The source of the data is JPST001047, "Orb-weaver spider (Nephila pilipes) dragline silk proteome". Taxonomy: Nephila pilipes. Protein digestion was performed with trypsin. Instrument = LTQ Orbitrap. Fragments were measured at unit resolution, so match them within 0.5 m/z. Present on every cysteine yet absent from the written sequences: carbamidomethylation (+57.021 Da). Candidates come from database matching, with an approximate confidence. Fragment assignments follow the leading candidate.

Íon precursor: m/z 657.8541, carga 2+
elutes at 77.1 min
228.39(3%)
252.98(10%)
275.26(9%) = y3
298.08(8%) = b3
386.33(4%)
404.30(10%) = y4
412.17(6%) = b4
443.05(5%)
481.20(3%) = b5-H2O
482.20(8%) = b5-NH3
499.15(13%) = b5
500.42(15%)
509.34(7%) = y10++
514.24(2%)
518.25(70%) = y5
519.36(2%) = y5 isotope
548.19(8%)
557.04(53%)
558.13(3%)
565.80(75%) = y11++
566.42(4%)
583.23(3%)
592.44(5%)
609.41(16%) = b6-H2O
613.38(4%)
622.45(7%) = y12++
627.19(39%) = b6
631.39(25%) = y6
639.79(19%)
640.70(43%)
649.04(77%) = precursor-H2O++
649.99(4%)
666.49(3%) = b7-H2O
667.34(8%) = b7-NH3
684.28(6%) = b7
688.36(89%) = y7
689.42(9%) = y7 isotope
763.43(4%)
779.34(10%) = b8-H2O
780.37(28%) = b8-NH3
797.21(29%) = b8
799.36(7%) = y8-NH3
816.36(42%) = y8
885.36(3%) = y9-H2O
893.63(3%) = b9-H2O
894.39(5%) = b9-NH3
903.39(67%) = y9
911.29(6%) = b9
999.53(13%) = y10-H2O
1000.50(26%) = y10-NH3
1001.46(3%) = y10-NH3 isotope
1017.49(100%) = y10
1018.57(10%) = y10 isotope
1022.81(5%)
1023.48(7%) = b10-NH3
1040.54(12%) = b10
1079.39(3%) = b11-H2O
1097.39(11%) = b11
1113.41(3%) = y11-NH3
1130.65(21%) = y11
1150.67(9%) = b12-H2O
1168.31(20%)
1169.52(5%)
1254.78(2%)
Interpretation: ALINSQGINEGAK (prob. 99%)
Chemical formula: C55H95N17O20
Calculated mass: 1313.6939 Da
Error: -0.2 ppm
Bond coverage: 11 of 12
Protein match: Major ampullate spidroin 3C variant 1 (MaSp3C1, A0A8X6USJ2)
Protein positions: 43-55